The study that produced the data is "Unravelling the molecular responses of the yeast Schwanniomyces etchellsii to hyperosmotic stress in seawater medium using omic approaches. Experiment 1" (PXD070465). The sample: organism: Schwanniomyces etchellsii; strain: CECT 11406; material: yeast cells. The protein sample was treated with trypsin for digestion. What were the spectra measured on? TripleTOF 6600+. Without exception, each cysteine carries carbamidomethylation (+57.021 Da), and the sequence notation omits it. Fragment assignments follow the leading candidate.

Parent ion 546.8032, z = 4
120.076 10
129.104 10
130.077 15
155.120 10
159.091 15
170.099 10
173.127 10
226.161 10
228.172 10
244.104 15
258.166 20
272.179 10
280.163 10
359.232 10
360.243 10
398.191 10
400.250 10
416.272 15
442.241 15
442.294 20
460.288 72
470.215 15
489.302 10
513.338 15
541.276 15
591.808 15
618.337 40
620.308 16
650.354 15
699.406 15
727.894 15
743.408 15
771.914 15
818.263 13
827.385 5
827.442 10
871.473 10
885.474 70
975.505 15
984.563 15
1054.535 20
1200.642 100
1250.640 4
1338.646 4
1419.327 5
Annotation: 489.302 -> y4, 618.337 -> y5, 975.505 -> y8, 1200.642 -> y10, 650.354 -> y11^2, 743.408 -> y12^2, 771.914 -> y13^2, 442.294 -> b4, 513.338 -> b5, 699.406 -> b7, 885.474 -> b8, 984.563 -> b9, 442.241 -> b12^3, 827.442 -> y14-H2O^2, 159.091 -> imm. W
Suggested sequence: KSLIAEGWVPKDEIETLQK (0.99)
PTMs: none
Chemical formula: C99H162N24O31
Monoisotopic mass: 2183.1838 Da
Mass error: -0.0 ppm
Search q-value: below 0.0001
Precursor neutral mass: 2183.184 Da
Residues whose order the peaks leave open: K1-I4, P10-K11, E13-I14, T16-K19